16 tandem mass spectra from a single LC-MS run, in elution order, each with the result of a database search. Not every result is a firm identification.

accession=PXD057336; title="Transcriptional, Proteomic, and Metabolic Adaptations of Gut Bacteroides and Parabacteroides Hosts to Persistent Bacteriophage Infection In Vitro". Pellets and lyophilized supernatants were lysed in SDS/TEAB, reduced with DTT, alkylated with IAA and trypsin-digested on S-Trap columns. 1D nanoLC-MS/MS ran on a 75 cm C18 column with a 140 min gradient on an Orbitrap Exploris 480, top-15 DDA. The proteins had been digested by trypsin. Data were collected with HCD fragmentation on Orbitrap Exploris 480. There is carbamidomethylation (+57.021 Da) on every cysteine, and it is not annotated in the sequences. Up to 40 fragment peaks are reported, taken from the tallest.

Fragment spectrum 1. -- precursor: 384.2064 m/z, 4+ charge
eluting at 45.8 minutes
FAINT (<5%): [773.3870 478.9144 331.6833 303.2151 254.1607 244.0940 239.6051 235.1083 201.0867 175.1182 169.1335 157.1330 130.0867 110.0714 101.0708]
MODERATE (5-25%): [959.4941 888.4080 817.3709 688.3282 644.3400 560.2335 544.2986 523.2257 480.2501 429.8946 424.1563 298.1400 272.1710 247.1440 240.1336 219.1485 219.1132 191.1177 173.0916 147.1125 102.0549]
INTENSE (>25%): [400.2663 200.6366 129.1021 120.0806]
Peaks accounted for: y1 = 147.1125, y2 = 303.2151, y3 = 400.2663, y3²⁺ = 200.6366, y5²⁺ = 331.6833, y8 = 959.4941, y8²⁺ = 480.2501, y9²⁺ = 544.2986, y11²⁺ = 644.3400, y11³⁺ = 429.8946, y12³⁺ = 478.9144, b2 = 247.1440, y1-H2O = 129.1021, y1-NH3 = 130.0867, y6-H2O = 773.3870, a2 = 219.1485, internal AE-CO = 173.0916, internal FA-CO = 191.1177, internal AE = 201.0867, internal FA = 219.1132, internal PR = 254.1607, internal PAE = 298.1400, internal PAEFD = 560.2335, imm E = 102.0549, imm F = 120.0806
Putative peptide: VFAEKPAEFDPRK - near certain, 99%
Precursor error: -1.5 ppm
Bonds covered: 8 of 12

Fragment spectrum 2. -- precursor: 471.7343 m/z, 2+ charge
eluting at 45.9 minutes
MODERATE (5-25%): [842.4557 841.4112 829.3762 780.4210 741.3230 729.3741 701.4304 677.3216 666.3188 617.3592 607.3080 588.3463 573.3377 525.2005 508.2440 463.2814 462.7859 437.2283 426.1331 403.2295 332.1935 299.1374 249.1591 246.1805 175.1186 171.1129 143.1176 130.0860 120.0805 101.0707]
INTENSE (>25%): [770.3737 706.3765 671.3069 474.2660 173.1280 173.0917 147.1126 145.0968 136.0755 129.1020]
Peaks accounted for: y1 = 147.1126, y2 = 246.1805, y4 = 508.2440, y5 = 671.3069, y6 = 770.3737, y7 = 841.4112, b2 = 173.0917, y1-H2O = 129.1020, y1-NH3 = 130.0860, y5-CH4SO = 607.3080, y6-CH4SO = 706.3765, a2 = 145.0968, internal AV-CO = 143.1176, internal AV = 171.1129, internal YM[Oxidation]D = 426.1331, internal VYM[Oxidation]D = 525.2005, imm Y = 136.0755
Putative peptide: TAVYM[Oxidation]DVK - near certain, 99%
Precursor error: +1.3 ppm
Bonds covered: 6 of 7
Likely co-fragmented peptide: LKAESEALVAAANK (3+, m/z 472.27): y3 = 332.1935, y4 = 403.2295, y5 = 474.2660, y6 = 573.3377, b7 = 729.3741, b8 = 842.4557

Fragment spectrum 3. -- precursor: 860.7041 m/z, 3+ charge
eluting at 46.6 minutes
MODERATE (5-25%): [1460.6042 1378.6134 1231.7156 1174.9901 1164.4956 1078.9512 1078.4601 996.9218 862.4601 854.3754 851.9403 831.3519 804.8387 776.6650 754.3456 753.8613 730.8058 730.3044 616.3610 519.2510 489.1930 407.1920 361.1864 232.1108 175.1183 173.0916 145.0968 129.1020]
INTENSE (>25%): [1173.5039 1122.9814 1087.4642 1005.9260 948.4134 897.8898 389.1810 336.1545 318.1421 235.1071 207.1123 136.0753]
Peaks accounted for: y5 = 519.2510, y14²⁺ = 804.8387, y15²⁺ = 854.3754, y16²⁺ = 897.8898, y17²⁺ = 948.4134, y18²⁺ = 1005.9260, y19²⁺ = 1087.4642, y20²⁺ = 1122.9814, y21²⁺ = 1173.5039, b2 = 235.1071, b3 = 336.1545, b4 = 407.1920, y1-H2O = 129.1020, y18-H2O²⁺ = 996.9218, y19-H2O²⁺ = 1078.4601, y19-NH3²⁺ = 1078.9512, y21-H2O²⁺ = 1164.4956, b3-H2O = 318.1421, b4-H2O = 389.1810, a2 = 207.1123, internal TA-CO = 145.0968, internal TA = 173.0916, imm Y = 136.0753
Putative peptide: AYTAYDTSVTDEERNETDSNGNK - very likely, 90%
Precursor error: +0.4 ppm
Bonds covered: 9 of 22

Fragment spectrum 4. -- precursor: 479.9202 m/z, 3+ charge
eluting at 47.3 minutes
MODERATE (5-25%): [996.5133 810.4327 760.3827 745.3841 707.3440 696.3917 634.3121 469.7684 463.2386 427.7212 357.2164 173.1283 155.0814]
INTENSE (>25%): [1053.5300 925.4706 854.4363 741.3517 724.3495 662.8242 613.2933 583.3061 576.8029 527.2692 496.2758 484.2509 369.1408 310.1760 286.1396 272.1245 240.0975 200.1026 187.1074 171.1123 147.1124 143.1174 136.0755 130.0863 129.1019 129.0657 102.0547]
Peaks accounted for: y1 = 147.1124, y4 = 484.2509, y5 = 613.2933, y6 = 741.3517, y7 = 854.4363, y7²⁺ = 427.7212, y8 = 925.4706, y8²⁺ = 463.2386, y9 = 996.5133, y10 = 1053.5300, y10²⁺ = 527.2692, y11²⁺ = 576.8029, y12²⁺ = 634.3121, y13²⁺ = 662.8242, b2 = 171.1123, b3 = 286.1396, y1-H2O = 129.1019, y1-NH3 = 130.0863, a2 = 143.1174, internal GA = 129.0657, internal GAA = 200.1026, internal GDV = 272.1245, imm E = 102.0547
Putative peptide: LGDVGAAIQEHAEK - very likely, 90%
Precursor error: +8.9 ppm
Bonds covered: 11 of 13
Likely co-fragmented peptide: EQEIKNISSVYK (3+, m/z 479.92): y2 = 310.1760, y4 = 496.2758, y5 = 583.3061, y6 = 696.3917, y7 = 810.4327

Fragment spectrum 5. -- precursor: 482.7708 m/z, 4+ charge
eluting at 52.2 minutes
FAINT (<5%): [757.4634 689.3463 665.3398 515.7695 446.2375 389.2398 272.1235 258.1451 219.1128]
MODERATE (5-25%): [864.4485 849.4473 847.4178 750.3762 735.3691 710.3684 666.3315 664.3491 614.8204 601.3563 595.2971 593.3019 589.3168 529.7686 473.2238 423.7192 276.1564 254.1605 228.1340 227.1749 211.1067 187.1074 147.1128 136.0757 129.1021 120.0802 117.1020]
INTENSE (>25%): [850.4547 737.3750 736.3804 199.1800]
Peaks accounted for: y1 = 147.1128, y6 = 601.3563, y8 = 757.4634, b8²⁺ = 473.2238, b9²⁺ = 529.7686, b11²⁺ = 614.8204, b12²⁺ = 664.3491, y1-H2O = 129.1021
Putative peptide: KPGM[Oxidation]TREELIGVNAGIVK - very likely, 90%
Precursor error: -1.0 ppm
Bonds covered: 6 of 17
Likely co-fragmented peptide: VQFAEIEK (2+, m/z 482.26): b2 = 228.1340, y2 = 276.1564, y3 = 389.2398, b4 = 446.2375, y5 = 589.3168, y7 = 864.4485

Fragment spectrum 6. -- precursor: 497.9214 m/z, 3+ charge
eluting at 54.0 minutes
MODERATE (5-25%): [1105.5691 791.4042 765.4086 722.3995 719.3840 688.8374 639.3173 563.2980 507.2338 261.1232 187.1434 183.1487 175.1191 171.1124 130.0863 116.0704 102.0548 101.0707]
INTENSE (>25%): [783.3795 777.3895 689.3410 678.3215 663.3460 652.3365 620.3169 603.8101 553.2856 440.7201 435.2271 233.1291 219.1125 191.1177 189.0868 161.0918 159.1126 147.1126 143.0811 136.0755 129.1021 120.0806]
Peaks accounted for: y1 = 175.1191, y4 = 563.2980, y5 = 678.3215, y6 = 791.4042, y9 = 1105.5691, y9²⁺ = 553.2856, y10²⁺ = 603.8101, y11²⁺ = 652.3365, y11³⁺ = 435.2271, b2 = 189.0868, a2 = 161.0918, imm E = 102.0548
Putative peptide: TSPTSNLLDKMER - near certain, 99%
Precursor error: +1.7 ppm
Bonds covered: 7 of 12

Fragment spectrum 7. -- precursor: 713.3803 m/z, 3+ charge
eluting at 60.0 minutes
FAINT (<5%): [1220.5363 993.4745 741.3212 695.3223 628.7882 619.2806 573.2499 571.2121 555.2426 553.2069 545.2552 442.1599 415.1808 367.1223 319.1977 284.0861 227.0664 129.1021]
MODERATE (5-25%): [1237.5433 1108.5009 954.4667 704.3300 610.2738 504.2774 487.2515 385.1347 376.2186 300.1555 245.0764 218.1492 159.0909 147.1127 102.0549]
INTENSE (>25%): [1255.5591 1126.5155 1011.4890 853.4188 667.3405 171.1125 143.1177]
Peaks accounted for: a1 = 102.0549
Putative peptide: EYALLNRNPVIVHANCVR - toss-up, 45% / KIKFNFGISSNYFMEIAK via the M+1 peak - long shot, 10%
More than one sequence is compatible with the scan.
Likely co-fragmented peptide: GIEDGTWYQGTAK (2+, m/z 713.33): y1 = 147.1127, b2 = 171.1125, y2 = 218.1492, b3 = 300.1555, y3 = 319.1977, y4 = 376.2186, b4 = 415.1808, y5 = 504.2774, b6 = 573.2499, y6 = 667.3405, y7 = 853.4188, y8 = 954.4667, y9 = 1011.4890, y10 = 1126.5155, y11 = 1255.5591

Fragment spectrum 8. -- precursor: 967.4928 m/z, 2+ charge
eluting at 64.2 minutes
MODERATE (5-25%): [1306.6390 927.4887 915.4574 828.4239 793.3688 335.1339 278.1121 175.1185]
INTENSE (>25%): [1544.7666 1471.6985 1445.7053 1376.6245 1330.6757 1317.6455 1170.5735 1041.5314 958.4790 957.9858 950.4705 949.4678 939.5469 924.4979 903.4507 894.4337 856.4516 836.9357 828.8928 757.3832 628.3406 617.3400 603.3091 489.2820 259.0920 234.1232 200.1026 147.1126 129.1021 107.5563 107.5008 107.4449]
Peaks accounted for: y1 = 175.1185, y5 = 628.3406, y6 = 757.3832, y7 = 856.4516, y8 = 927.4887, y9 = 1041.5314, y10 = 1170.5735, y11 = 1317.6455, y12 = 1445.7053, y13 = 1544.7666, y14²⁺ = 836.9357, b4 = 489.2820, b5 = 617.3400, b11 = 1306.6390, y14-NH3²⁺ = 828.4239, a2 = 234.1232, p-H2O²⁺ = 958.4790
Putative peptide: NFKVQFENAVEPEQVR - near certain, 99%
Precursor error: +0.9 ppm
Bonds covered: 11 of 15

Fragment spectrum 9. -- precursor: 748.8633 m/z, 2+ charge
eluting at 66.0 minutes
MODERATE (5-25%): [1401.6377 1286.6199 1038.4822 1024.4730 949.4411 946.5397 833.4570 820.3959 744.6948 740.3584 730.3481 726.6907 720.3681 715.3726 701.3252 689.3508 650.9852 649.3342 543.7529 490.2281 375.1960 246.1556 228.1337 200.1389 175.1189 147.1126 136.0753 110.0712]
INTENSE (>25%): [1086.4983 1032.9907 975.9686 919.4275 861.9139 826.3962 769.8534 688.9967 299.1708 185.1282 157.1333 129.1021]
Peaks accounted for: y1 = 147.1126, y6 = 649.3342, y7 = 720.3681, y8 = 833.4570, y9 = 946.5397, b9 = 949.4411, y1-H2O = 129.1021, y2-H2O = 200.1389, b13-CH4SO = 1286.6199, p-NH3²⁺ = 740.3584
Putative peptide: MGNTM[Oxidation]LLATVCAAK - very likely, 85% / M[Oxidation]GNTMLLATVCAAK - long shot, 5%
These differ only in where the modification sits.
Precursor error: -5.1 ppm
Bonds covered: 6 of 13

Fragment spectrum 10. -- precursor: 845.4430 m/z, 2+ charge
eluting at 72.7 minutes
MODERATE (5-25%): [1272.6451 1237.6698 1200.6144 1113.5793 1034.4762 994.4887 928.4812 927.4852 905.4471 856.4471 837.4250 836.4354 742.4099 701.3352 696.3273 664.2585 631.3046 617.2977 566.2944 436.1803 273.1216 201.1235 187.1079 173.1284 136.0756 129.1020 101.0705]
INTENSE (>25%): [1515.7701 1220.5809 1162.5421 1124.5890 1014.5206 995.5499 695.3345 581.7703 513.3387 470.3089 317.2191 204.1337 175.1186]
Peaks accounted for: y1 = 175.1186, y4 = 566.2944, y5 = 695.3345, y8 = 994.4887, y10 = 1220.5809, b2 = 201.1235, b4 = 470.3089, b9 = 995.5499, b10 = 1124.5890, b11 = 1237.6698, b13 = 1515.7701, y2-NH3 = 273.1216, y3-NH3 = 436.1803, a2 = 173.1284, p-H2O²⁺ = 836.4354, imm Y = 136.0756
Putative peptide: SLIRPELADELYDR - near certain, 99%
Precursor error: -1.1 ppm
Bonds covered: 7 of 13
Likely co-fragmented peptide: VGDNYDKIEQVASVSANNDPVIGK (3+, m/z 844.75): y2 = 204.1337, y3 = 317.2191, y5 = 513.3387, b6 = 664.2585, y7 = 742.4099, y8 = 856.4471, y9 = 927.4852, y10 = 1014.5206, b9 = 1034.4762, b10 = 1162.5421, y12 = 1200.6144

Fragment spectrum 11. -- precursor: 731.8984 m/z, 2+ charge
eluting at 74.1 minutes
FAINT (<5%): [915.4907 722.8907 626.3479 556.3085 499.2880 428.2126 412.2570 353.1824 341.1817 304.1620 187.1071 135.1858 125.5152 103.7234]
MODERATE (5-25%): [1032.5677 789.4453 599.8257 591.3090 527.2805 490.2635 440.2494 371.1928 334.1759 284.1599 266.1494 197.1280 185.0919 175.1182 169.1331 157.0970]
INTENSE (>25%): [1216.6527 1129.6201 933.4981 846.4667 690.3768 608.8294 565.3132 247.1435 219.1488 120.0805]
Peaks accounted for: y1 = 175.1182, y2 = 304.1620, y4 = 490.2635, y5 = 591.3090, y6 = 690.3768, y7 = 789.4453, y8 = 846.4667, y9 = 933.4981, y10 = 1032.5677, y11 = 1129.6201, y11²⁺ = 565.3132, y12 = 1216.6527, y12²⁺ = 608.8294, b2 = 247.1435, b3 = 334.1759, y9-H2O = 915.4907, y11-H2O²⁺ = 556.3085, y12-H2O²⁺ = 599.8257, a2 = 219.1488, p-H2O²⁺ = 722.8907, internal GV = 157.0970, internal PV-CO = 169.1331, internal SP = 185.0919, internal VS = 187.1071, internal PV = 197.1280, internal VSP-H2O = 266.1494, internal VSP = 284.1599, internal PVSG = 341.1817, internal SPVS = 371.1928, internal PVSGV = 440.2494, imm F = 120.0805
Putative peptide: FVSPVSGVVTSVER - near certain, 99%
Precursor error: -0.3 ppm
Bonds covered: 11 of 13

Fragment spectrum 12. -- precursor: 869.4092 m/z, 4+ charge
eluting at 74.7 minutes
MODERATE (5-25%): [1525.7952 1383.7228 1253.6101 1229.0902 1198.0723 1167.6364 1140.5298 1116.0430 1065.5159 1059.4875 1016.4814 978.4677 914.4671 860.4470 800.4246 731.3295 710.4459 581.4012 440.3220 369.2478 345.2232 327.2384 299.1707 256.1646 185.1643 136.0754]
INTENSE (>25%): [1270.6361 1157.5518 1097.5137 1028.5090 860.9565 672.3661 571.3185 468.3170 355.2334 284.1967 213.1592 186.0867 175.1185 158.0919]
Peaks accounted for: y21²⁺ = 1116.0430, y23²⁺ = 1229.0902, y28³⁺ = 1016.4814, y29³⁺ = 1059.4875, b2 = 186.0867, b3 = 299.1707, a2 = 158.0919, imm Y = 136.0754
Putative peptide: NALEDAEM[Oxidation]KPEEVDYINVHGTSTPVGDISEAK - toss-up, 60%
Likely co-fragmented peptide: IVAALLENNQTPEGIR (2+, m/z 869.48): y1 = 175.1185, b2 = 213.1592, b3 = 284.1967, y3 = 345.2232, b4 = 355.2334, b5 = 468.3170, y5 = 571.3185, b6 = 581.4012, y6 = 672.3661, b7 = 710.4459, y7 = 800.4246, y8 = 914.4671, y9 = 1028.5090, y10 = 1157.5518, b11 = 1167.6364, y11 = 1270.6361, y12 = 1383.7228, y14 = 1525.7952

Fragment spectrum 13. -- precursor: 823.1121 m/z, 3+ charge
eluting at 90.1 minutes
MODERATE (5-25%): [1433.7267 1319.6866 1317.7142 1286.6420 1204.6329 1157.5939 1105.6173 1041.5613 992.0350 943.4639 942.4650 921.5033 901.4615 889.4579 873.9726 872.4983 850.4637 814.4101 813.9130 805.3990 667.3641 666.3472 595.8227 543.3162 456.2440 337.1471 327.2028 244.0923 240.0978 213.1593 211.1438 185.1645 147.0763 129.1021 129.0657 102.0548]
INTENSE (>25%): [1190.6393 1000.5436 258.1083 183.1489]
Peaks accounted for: y5 = 543.3162, y9 = 1041.5613, y10 = 1204.6329, y11 = 1317.7142, y15²⁺ = 873.9726, y18²⁺ = 1000.5436, y20²⁺ = 1105.6173, b2 = 258.1083, y1-H2O = 129.1021, y18-NH3²⁺ = 992.0350, b2-H2O = 240.0978, b3-H2O = 337.1471, a1 = 102.0548
Putative peptide: EQPIPGVTSQLIYDNLRPGIEK - very likely, 90%
Precursor error: +1.1 ppm
Bonds covered: 7 of 21

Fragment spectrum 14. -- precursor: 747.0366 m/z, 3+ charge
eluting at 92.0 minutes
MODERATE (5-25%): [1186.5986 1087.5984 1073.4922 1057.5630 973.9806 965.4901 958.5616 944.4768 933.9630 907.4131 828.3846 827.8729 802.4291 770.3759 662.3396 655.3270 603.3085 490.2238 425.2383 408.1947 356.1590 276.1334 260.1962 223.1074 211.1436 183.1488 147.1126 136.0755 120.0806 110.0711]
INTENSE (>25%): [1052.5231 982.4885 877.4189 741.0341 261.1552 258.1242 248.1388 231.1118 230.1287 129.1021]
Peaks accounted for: y1 = 147.1126, y2 = 261.1552, y4 = 490.2238, y5 = 603.3085, y8 = 944.4768, y9 = 1057.5630, y10 = 1186.5986, y11²⁺ = 662.3396, y13²⁺ = 770.3759, y15²⁺ = 877.4189, y16²⁺ = 933.9630, y17²⁺ = 982.4885, y17³⁺ = 655.3270, b2 = 276.1334, y1-H2O = 129.1021, y17-NH3²⁺ = 973.9806, b2-H2O = 258.1242, b3-NH3 = 356.1590, a2 = 248.1388, p-H2O³⁺ = 741.0341, internal PL-CO = 183.1488, internal PL = 211.1436, internal PLVD = 425.2383, imm H = 110.0711, imm F = 120.0806
Putative peptide: QFPLVDSEHEINNLLNDNK - near certain, 99%
Precursor error: -1.7 ppm
Bonds covered: 12 of 18
Likely co-fragmented peptide: MKAEEQVADAISYDDAVAALK (3+, m/z 746.70): y2 = 260.1962, y8 = 802.4291, y9 = 965.4901, y10 = 1052.5231, b10 = 1073.4922

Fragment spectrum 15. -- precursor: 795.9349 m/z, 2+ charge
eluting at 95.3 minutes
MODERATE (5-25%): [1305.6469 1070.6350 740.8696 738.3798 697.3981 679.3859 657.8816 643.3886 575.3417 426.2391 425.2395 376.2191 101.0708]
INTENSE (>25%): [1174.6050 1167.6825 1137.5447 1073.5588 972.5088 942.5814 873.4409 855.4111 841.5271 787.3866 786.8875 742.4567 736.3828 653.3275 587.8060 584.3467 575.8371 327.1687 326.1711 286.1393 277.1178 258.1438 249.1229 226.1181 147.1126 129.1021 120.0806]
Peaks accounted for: y5 = 643.3886, y6 = 742.4567, y7 = 841.5271, y8 = 942.5814, y9 = 1070.6350, y10 = 1167.6825, y10²⁺ = 584.3467, y11²⁺ = 657.8816, b2 = 277.1178, y10-H2O²⁺ = 575.3417, y10-NH3²⁺ = 575.8371, a2 = 249.1229, internal PQT = 327.1687, imm Q = 101.0708, imm F = 120.0806
Putative peptide: EFFPQTVVQVIQR - near certain, 99%
Precursor error: -0.8 ppm
Bonds covered: 7 of 12

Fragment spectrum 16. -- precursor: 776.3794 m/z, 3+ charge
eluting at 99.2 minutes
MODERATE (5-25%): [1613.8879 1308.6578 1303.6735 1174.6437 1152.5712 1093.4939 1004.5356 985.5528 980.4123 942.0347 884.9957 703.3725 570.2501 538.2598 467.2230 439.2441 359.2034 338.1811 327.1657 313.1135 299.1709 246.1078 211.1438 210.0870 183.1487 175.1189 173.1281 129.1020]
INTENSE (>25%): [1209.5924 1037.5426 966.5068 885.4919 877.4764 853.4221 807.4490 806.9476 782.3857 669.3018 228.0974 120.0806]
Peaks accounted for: y9 = 877.4764, y9²⁺ = 439.2441, y1-H2O = 129.1020, b4-NH3 = 313.1135, imm F = 120.0806
Putative peptide: ASGNDIVAPYADEFPGSTFIAGK - toss-up, 60%